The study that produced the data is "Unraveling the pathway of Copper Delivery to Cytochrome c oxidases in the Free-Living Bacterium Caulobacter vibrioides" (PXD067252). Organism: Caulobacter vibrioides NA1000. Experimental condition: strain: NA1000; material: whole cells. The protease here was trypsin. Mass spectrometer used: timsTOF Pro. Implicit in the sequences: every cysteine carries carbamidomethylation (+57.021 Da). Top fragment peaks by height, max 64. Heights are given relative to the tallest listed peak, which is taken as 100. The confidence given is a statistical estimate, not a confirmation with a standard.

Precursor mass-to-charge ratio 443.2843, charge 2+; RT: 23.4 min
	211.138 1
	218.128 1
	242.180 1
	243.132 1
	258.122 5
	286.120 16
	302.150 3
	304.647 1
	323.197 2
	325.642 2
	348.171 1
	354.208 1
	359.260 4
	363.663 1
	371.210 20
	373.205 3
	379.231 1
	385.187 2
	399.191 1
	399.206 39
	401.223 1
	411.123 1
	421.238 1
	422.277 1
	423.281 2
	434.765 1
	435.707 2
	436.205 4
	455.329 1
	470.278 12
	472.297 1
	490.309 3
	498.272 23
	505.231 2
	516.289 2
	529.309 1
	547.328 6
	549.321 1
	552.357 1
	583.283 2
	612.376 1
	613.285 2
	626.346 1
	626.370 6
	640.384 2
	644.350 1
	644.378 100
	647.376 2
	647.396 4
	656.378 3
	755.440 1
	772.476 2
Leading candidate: LKPGMLVK
Certainty: almost certain, 99%
Mods: none; Formula: C41H76N10O9S; Precursor mass error: +2.6 ppm; Protein: Periplasmic multidrug efflux lipoprotein (CCNA_01261, A0A0H3C6X3); Neutral mass: 884.554 Da
Assigned peaks:
	211.138 1 ?
	218.128 1 ?
	242.180 1 ?
	243.132 1 ?
	258.122 5 ?
	286.120 16 internal PGM
	302.150 3 ?
	304.647 1 ?
	323.197 2 ?
	325.642 2 ?
	348.171 1 ?
	354.208 1 ?
	359.260 4 y3
	363.663 1 ?
	371.210 20 ?
	373.205 3 ?
	379.231 1 b4-NH3
	385.187 2 ?
	399.191 1 ?
	399.206 39 internal PGML
	401.223 1 internal GMLV
	411.123 1 ?
	421.238 1 ?
	422.277 1 ?
	423.281 2 ?
	434.765 1 parent-NH3^2
	435.707 2 ?
	436.205 4 ?
	455.329 1 ?
	470.278 12 ?
	472.297 1 y4-H2O
	490.309 3 y4
	498.272 23 internal PGMLV
	505.231 2 ?
	516.289 2 ?
	529.309 1 ?
	547.328 6 y5
	549.321 1 ?
	552.357 1 ?
	583.283 2 ?
	612.376 1 ?
	613.285 2 ?
	626.346 1 ?
	626.370 6 ?
	640.384 2 b6
	644.350 1 ?
	644.378 100 y6
	647.376 2 ?
	647.396 4 ?
	656.378 3 ?
	755.440 1 y7-NH3
	772.476 2 y7